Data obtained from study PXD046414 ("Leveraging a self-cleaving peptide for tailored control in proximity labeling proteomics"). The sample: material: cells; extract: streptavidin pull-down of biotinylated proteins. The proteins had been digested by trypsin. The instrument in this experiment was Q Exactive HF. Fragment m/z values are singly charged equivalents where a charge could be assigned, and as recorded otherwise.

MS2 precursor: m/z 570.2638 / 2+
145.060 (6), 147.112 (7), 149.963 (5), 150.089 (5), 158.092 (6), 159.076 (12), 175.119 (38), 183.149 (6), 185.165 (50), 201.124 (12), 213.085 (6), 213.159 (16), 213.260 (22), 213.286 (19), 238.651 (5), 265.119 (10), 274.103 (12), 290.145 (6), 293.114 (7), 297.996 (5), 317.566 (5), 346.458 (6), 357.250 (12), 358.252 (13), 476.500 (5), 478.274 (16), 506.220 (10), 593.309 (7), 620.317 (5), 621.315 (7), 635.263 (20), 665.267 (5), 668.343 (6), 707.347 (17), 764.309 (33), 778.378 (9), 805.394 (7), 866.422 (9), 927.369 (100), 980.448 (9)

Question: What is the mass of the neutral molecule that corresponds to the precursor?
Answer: It comes to 1138.513 Da, via (m/z − 1.00728) × 2.

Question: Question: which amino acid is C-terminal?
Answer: Arginine, symbol R.

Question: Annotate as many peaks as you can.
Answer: 158.092 is y1-NH3, 175.119 is y1, 185.165 is a2, 213.159 is b2, 265.119 is YE-CO internal, 290.145 is y2, 293.114 is YE internal, 506.220 is y4, 635.263 is y5, 764.309 is y6, 927.369 is y7

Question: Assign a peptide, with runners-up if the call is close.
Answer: LVYEESEDR, very strong

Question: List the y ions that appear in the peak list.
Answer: y1, y2, y4, y5, y6 and y7.

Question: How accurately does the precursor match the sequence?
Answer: theoretical_mz=570.2644; error=-1.0 ppm.

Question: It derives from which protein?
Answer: MBT domain-containing protein 1 (MBTD1, Q05BQ5), residues 317 to 325.

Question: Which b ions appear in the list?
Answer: b2.